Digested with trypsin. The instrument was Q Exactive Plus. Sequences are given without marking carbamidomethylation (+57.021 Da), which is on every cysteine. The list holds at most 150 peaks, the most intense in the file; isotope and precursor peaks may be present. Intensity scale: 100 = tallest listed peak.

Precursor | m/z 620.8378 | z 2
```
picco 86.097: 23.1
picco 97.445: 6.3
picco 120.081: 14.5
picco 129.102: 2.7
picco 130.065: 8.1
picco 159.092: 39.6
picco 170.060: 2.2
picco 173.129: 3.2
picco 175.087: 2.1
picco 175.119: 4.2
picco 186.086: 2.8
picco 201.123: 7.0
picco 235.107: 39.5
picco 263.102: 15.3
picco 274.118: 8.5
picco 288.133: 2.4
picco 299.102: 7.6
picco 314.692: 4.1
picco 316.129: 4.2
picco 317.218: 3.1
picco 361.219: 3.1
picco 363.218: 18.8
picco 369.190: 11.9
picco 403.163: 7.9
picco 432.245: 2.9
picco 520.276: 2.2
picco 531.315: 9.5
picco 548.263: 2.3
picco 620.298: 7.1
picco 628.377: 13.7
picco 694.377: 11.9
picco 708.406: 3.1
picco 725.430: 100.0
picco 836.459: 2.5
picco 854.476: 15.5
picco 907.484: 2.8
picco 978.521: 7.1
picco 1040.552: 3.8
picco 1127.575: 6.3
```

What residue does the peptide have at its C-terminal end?
Arginine, symbol R.

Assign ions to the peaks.
| m/z | ion |
|---|---|
| 175.119 | y1 |
| 361.219 | y3 |
| 628.377 | y6 |
| 314.692 | y6^2 |
| 725.430 | y7 |
| 363.218 | y7^2 |
| 854.476 | y8 |
| 1040.552 | y9 |
| 1127.575 | y10 |
| 201.123 | b2 |
| 708.406 | y7-NH3 |
| 836.459 | y8-H2O |
| 369.190 | b3-H2O |
| 173.129 | a2 |
| 274.118 | internal-SW |
| 288.133 | internal-WE-CO |
| 316.129 | internal-WE |
| 403.163 | internal-SWE |
| 86.097 | imm L/I |
| 159.092 | imm W |

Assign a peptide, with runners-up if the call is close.
ISWEPPAVSVR (confidence 99%)

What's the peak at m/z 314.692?
You are looking at y6^2 at m/z 314.692, which corresponds to the last 6 residues (PAVSVR), charge 2+.